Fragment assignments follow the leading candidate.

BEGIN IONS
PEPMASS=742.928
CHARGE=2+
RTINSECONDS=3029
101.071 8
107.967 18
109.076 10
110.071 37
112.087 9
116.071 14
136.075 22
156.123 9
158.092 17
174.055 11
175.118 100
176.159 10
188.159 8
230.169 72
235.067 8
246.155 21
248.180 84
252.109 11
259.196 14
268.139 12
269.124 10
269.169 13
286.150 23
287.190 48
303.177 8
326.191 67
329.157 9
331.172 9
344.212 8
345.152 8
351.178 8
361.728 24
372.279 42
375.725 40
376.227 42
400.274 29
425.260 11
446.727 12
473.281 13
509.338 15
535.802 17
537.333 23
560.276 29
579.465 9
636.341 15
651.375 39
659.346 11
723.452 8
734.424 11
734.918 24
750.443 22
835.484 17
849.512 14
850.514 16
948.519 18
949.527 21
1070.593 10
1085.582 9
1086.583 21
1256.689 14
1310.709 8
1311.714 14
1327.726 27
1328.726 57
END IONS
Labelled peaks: y1 175.118, y2 303.177, y4 473.281, y5 636.341, y8 948.519, y9 1085.582, b1 287.190, b2 400.274, b3 537.333, b4 651.375, b5 750.443, b5^2 375.725, b6 849.512, b6^2 425.260, y1-NH3 158.092, y2-NH3 286.150, a1 259.196, a2 372.279, a3 509.338, int. HN 252.109, int. HNV 351.178, imm Q 101.071, imm H 110.071, imm R-NH3 112.087, imm Y 136.075, intact tag 230.169
Candidate sequences:
* (tmt)-GLHNVVYGIQR (0.99)
Modifications: a TMT 6/10/11-plex tag on the N-terminus | Theoretical neutral mass: 1483.8462 Da | Taxon: Mus musculus | Measured neutral mass: 1483.841 Da

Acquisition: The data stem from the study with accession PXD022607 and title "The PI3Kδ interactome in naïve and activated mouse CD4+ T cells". The sample was prepared from Mus musculus. Experimental condition: material: CD4+ T cell blasts; extract: streptavidin affinity purification; mixed: p110δ-AviTag vs control pull-down, unstimulated vs TCR-stimulated. Peptides were generated by digestion with trypsin. The mass spectrometer used was Q Exactive Plus, with HCD as the fragmentation method.